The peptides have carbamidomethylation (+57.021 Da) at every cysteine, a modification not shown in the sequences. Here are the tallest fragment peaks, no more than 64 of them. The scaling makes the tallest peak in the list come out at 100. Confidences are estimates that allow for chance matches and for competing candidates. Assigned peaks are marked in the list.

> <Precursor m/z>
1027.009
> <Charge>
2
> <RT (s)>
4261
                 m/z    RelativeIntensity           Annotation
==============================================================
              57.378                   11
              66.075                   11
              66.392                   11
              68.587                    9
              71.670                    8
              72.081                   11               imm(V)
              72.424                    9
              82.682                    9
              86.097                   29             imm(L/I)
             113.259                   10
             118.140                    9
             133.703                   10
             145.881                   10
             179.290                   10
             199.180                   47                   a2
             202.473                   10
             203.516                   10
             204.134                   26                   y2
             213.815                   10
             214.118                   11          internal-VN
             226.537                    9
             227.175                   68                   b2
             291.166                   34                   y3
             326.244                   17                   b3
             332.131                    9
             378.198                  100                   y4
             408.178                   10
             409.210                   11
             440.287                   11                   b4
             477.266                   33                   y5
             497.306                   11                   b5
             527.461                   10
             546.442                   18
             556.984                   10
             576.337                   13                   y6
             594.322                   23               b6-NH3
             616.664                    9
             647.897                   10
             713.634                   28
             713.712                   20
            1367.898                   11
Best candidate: LIVNGNYTAESGEEVVSSGK 0.90
PTMs: none
Formula: C87H141N23O34
Calculated monoisotopic mass: 2052.0011 Da
Bonds covered: 9 of 19
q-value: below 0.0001
Protein: Xenobiotic reductase (CNAG_01112, J9VR03)
Organism: Cryptococcus neoformans
Order not fixed by the main ion series: N6-E14, G19-K20

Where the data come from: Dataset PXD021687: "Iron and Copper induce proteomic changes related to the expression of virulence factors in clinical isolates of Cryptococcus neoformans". Sample source (organism): Cryptococcus neoformans VNI. Proteins were cut into peptides with trypsin. Spectra from Q Exactive HF.